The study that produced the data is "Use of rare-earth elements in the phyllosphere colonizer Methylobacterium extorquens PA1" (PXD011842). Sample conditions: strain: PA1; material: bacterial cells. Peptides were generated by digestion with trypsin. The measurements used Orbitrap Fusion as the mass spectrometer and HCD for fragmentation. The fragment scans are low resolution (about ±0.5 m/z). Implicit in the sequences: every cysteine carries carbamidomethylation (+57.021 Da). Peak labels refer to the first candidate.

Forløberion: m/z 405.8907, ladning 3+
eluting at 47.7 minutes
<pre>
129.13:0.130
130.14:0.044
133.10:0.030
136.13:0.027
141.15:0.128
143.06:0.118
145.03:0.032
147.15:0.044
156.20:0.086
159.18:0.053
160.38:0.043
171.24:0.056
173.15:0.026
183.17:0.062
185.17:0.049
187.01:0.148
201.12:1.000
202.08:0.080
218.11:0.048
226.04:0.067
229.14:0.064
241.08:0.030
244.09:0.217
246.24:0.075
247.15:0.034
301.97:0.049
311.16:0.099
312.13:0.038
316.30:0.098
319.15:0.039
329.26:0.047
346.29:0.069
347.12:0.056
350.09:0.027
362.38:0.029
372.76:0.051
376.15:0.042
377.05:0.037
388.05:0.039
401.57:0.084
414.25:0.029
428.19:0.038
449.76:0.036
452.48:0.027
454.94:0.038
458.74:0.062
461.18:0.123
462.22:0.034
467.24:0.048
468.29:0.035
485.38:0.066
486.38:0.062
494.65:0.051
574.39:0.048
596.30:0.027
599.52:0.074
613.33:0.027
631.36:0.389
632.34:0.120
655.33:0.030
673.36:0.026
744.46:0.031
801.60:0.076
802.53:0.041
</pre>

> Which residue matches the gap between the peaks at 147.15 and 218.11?
It works out to 70.96, which fits alanine (A) (residue mass 71.04).

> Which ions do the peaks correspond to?
147.15	y1 +K
218.11	y2 +A
346.29	y3 +K
461.18	y4 +D
574.39	y5 +L
631.36	y6 +G
316.30	y6^2+
744.46	y7 +L
372.76	y7^2+
401.57	y8^2+ +G
458.74	y9^2+ +D
229.14	b2 +DI
129.13	y1-18
201.12	a2
462.22	y4 M+1
632.34	y6 M+1

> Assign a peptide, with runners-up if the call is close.
DIADGLGLDKAK (confidence 0.99)

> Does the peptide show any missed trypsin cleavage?
1, located after K10.

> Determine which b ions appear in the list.
b2.